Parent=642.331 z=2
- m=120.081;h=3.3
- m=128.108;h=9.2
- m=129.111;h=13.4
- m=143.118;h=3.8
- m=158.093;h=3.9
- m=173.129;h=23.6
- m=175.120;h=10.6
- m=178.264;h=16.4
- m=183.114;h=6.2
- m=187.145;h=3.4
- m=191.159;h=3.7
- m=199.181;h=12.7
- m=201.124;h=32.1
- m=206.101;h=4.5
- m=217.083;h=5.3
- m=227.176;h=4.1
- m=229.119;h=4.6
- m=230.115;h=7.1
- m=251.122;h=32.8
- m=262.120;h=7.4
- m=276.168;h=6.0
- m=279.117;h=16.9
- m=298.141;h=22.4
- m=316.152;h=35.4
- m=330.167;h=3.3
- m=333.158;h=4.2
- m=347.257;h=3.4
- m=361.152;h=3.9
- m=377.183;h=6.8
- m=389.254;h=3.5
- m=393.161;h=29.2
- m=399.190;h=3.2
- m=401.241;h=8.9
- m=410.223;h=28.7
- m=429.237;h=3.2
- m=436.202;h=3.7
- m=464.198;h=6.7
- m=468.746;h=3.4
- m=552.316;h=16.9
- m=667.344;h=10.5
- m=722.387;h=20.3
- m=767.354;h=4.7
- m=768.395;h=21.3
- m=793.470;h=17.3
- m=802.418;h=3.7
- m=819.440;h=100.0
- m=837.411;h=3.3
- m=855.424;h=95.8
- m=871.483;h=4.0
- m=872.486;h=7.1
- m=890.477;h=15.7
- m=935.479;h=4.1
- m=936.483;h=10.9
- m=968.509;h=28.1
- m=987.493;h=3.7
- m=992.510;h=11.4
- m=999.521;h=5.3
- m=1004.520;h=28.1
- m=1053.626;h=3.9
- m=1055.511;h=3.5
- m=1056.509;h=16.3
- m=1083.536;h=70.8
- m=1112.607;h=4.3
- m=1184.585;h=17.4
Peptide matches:
* VTDISTDYITR - high, 99%
Calculated monoisotopic mass: 1282.6405 Da | Intensity explained: 47% | Backbone bonds with an ion: 10 of 10 | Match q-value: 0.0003 | Neutral mass: 1282.647 Da
Peak labels: 158.093 -> y1-NH3; 173.129 -> a2; 175.120 -> y1; 183.114 -> b2-H2O; 201.124 -> b2; 217.083 -> TD internal; 229.119 -> DI internal; 276.168 -> y2; 298.141 -> b3-H2O; 316.152 -> b3; 330.167 -> TDI internal; 389.254 -> y3; 401.241 -> a4; 429.237 -> b4; 552.316 -> y4; 667.344 -> y5; 768.395 -> y6; 837.411 -> y7-H2O; 855.424 -> y7; 968.509 -> y8; 1083.536 -> y9; 1184.585 -> y10

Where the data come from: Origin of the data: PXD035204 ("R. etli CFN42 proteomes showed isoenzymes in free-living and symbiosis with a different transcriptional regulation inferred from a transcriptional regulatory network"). The sample originates from Rhizobium etli CFN 42. Experimental condition: strain: CFN42; material: bacteroids from root nodules; setting: symbiosis with Phaseolus vulgaris; time: 18 days post-inoculation. Digestion protease: trypsin. Instrument: LTQ, HCD.